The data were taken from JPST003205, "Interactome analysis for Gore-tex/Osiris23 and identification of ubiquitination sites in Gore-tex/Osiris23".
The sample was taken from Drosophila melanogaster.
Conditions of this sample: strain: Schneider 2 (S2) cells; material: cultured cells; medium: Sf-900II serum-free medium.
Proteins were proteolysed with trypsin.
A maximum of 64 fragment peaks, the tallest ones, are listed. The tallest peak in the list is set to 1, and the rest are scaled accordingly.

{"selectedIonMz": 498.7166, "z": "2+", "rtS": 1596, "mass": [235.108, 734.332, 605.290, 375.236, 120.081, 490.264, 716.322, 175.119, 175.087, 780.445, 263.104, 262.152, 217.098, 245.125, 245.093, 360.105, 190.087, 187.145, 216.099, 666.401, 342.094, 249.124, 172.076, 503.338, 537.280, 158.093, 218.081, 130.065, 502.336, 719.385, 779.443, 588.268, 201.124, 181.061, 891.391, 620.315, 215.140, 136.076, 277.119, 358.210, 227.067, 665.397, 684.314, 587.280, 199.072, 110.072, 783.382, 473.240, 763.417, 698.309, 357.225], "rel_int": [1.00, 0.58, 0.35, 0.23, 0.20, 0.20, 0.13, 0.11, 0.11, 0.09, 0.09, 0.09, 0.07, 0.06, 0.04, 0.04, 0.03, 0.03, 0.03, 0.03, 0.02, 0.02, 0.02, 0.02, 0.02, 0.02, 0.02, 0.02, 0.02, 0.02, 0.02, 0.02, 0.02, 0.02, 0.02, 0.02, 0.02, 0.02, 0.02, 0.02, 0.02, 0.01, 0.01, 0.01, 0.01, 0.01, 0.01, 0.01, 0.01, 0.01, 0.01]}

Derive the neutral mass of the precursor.
Evaluating 2 × (m/z − 1.00728) gives 995.419 Da.

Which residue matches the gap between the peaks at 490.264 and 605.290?
Difference 115.026, in line with aspartate (D) (residue mass 115.027).

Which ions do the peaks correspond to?
175.119 [y1], 262.152 [y2], 375.236 [y3], 490.264 [y4], 605.290 [y5], 734.332 [y6], 263.104 [b2], 158.093 [y1-NH3], 245.125 [y2-NH3], 357.225 [y3-H2O], 358.210 [y3-NH3], 473.240 [y4-NH3], 587.280 [y5-H2O], 588.268 [y5-NH3], 716.322 [y6-H2O], 245.093 [b2-H2O], 235.108 [a2], 201.124 [internal LS], 249.124 [internal FE-CO], 277.119 [internal FE], 342.094 [internal EDD-H2O], 360.105 [internal EDD], 120.081 [Imm-F]

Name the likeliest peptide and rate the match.
DFEDDLSR 99%

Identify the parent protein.
Eukaryotic translation initiation factor 3 subunit C (eIF3c, A1ZAX1), residues 149 to 156.

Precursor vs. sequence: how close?
The calculated m/z comes out at 498.7171, for an error of -1.0 ppm.

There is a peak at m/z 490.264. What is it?
m/z 490.264 is labelled y4, which refers to the last 4 residues (DLSR), charge 1+.

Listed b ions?
b2.